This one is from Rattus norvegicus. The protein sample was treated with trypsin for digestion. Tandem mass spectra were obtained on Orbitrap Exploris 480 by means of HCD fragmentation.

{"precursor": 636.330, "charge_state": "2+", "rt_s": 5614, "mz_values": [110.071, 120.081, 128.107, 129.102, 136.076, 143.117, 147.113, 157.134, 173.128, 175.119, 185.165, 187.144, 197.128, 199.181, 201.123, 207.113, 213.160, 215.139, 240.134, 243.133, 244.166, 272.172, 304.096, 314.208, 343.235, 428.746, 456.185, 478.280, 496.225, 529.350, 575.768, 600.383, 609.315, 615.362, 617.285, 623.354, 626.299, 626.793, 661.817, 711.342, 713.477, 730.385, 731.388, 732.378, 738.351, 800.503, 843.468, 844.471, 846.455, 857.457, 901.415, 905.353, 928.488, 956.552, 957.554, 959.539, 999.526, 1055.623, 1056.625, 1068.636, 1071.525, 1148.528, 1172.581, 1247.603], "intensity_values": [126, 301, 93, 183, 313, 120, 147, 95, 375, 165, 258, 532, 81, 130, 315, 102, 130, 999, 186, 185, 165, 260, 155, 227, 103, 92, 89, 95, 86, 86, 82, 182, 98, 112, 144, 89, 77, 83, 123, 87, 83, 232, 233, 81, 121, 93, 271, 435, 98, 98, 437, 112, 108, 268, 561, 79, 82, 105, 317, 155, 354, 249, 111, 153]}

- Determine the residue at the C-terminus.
  Lysine, K.

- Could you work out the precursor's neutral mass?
  1270.645 Da, which is the difference m/z − 1.00728 multiplied by 2.

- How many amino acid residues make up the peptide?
  A total of 11 residues.

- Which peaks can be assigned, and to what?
  147.113: y1 +K; 496.225: y4 +SLC(mmts); 609.315: y5 +L; 738.351: y6 +E; 901.415: y7 +Y; 1071.525: y9 +GI; 1172.581: y10 +T; 201.123: b2 +VT; 129.102: y1-H2O; 240.134: b3-H2O; 173.128: a2; 314.208: LSL internal; 136.076: imm Y

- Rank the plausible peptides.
  1) VTGIYELSLC(mmts)K (prob. 90%)